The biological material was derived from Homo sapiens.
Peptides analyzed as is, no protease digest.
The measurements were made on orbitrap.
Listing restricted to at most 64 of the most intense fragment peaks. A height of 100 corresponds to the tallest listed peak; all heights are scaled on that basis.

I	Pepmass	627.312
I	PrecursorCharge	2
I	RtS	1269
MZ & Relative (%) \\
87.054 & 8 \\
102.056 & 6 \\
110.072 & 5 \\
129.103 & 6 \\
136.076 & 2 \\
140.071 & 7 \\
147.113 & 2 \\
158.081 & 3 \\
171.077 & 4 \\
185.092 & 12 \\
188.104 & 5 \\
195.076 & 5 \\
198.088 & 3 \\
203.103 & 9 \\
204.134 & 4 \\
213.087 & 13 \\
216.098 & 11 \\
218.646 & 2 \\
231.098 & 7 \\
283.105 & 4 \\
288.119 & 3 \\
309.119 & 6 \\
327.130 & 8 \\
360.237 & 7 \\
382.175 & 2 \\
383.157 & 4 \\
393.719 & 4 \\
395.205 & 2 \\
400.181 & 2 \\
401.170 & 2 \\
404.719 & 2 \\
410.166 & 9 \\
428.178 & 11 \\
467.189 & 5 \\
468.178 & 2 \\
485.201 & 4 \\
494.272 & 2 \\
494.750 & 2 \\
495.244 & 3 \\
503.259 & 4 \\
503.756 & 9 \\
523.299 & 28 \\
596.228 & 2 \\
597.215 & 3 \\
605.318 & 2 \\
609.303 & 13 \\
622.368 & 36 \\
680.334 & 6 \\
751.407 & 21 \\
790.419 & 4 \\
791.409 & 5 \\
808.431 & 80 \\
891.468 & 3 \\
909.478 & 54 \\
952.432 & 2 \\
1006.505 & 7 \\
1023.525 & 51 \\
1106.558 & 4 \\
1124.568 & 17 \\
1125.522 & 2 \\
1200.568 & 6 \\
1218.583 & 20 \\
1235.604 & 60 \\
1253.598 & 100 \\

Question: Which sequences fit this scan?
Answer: ETNTGEVYRGK
Chance of being right: 0.99
Other possibilities: none found

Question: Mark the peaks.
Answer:
87.054 immonium N
102.056 a1
129.103 y1-H2O
136.076 immonium Y
147.113 y1
188.104 int TN-CO
198.088 int TN-H2O
203.103 a2
204.134 y2
213.087 b2-H2O
216.098 int TN
231.098 b2
288.119 int TGE
327.130 b3-H2O
360.237 y3
404.719 y7++
428.178 b4-H2O
485.201 b5-H2O
503.259 y9-H2O++
503.756 y9-NH3++
523.299 y4
622.368 y5
751.407 y6
790.419 y7-H2O
791.409 y7-NH3
808.431 y7
891.468 y8-H2O
909.478 y8
1006.505 y9-NH3
1023.525 y9
1106.558 y10-H2O
1124.568 y10